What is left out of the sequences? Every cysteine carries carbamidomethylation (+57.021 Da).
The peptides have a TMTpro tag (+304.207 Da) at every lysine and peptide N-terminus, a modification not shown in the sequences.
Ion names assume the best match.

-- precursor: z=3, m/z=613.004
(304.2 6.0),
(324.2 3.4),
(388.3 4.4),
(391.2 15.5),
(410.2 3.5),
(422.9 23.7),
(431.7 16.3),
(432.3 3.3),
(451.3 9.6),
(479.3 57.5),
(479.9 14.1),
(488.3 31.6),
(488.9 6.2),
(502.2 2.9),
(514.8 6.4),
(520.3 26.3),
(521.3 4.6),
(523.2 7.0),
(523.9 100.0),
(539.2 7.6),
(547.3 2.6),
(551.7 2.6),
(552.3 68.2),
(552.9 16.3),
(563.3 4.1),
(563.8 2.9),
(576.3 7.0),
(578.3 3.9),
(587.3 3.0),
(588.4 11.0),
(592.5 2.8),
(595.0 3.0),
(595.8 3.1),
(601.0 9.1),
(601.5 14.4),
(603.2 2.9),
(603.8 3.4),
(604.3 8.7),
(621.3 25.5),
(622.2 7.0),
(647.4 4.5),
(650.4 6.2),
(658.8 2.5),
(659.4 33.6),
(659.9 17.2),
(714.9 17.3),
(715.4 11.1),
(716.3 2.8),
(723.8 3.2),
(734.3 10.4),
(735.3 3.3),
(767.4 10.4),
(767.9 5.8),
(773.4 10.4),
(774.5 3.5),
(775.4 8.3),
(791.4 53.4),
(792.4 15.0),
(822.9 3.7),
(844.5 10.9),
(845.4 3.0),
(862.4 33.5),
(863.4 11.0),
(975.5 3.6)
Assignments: 304.2 = y2 | 391.2 = y3 | 431.7 = y8++ | 479.3 = b7-H2O++ or y9-H2O++ | 488.3 = y9++ or b7++ | 502.2 = y4-H2O | 520.3 = y4 | 521.3 = y4 iso1 | 523.9 = b8++ | 552.3 = b9++ | 576.3 = b3 | 595.8 = y11++ | 603.2 = y5-H2O | 604.3 = y5-NH3 | 621.3 = y5 | 622.2 = y5 iso1 | 647.4 = b4 | 659.4 = b11++ | 734.3 = y6 | 735.3 = y6 iso1 | 767.4 = b13++ | 773.4 = y7-H2O | 774.5 = y7-H2O iso1 | 775.4 = b5 | 791.4 = y7 | 792.4 = y7 iso1 | 844.5 = b6-H2O | 862.4 = y8 | 863.4 = y8 iso1
Call: SALAQSLAGLTESER
Confidence in the match: very high, 99%
Modifications: only the fixed ones | Matched intensity: 71% | Cleavages seen: 10 of 14 | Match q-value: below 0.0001 | Protein: Malonyl CoA-acyl carrier protein transacylase (KY5_7337, A0A291QLM9) | Residues: 3162-3176 | Species: Streptomyces formicae | Observed mass: 1835.990 Da

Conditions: The sample analysed here came from Streptomyces formicae. Sample details: material: whole-cell biomass; medium: SFM agar; time: 5 days growth. Cleaved with trypsin. Spectra were recorded on Orbitrap Eclipse using CID fragmentation. Fragment tolerance: 0.5 m/z.